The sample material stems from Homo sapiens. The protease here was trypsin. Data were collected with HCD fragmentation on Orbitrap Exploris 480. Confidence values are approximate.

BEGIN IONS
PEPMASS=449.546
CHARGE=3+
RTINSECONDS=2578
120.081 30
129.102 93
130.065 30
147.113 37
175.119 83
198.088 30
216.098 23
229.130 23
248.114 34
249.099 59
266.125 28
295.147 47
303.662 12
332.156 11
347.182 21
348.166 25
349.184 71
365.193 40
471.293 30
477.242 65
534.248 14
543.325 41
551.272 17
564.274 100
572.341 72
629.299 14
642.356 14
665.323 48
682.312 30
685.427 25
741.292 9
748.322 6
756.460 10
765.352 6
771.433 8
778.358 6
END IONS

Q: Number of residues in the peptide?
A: Its length is 11 residues.

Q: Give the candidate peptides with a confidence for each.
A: QHVWMTSQSSR
Certainty: confident, 99%
Could also be: none

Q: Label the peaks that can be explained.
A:
175.119,y1+
349.184,y3+
477.242,y4+
564.274,y5+
665.323,y6+
266.125,b2+
365.193,b3+
551.272,b4+
682.312,b5+
332.156,y3-NH3+
778.358,y7-H2O+
248.114,b2-H2O+
249.099,b2-NH3+
347.182,b3-H2O+
348.166,b3-NH3+
534.248,b4-NH3+
765.352,b6-H2O+
198.088,internal SQ-H2O
216.098,internal SQ

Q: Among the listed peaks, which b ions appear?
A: b2, b3, b4 and b5.

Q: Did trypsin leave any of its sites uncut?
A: It has none.